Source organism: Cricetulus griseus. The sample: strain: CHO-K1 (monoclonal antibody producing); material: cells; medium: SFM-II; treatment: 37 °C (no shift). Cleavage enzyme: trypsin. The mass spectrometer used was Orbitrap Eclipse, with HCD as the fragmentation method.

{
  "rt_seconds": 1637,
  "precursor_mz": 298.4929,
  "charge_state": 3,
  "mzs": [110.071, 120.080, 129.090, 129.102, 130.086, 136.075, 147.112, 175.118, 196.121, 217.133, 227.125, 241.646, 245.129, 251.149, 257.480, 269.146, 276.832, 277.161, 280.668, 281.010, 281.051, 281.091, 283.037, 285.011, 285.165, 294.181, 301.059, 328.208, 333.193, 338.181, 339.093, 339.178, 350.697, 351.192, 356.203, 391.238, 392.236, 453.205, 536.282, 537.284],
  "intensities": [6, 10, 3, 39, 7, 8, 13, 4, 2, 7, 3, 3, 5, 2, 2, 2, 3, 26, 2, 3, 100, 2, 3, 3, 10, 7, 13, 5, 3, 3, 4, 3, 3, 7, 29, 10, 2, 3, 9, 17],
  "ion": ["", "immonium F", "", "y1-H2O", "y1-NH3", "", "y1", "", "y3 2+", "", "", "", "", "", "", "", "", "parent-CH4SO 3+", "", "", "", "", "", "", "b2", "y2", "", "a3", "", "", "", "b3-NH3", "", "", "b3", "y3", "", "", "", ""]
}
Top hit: RQAM[Oxidation]PFK (confidence 99%)
PTMs: oxidation on M4
Formula: C39H64N12O10S
Calculated mass: 892.4589 Da
Error: -2.3 ppm
Explained intensity: 41%
Cleavages seen: 5 of 6
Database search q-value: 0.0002
Protein match: Large ribosomal subunit protein eL14 (Rpl14, A0A8C2L675)
Organism: Cricetulus griseus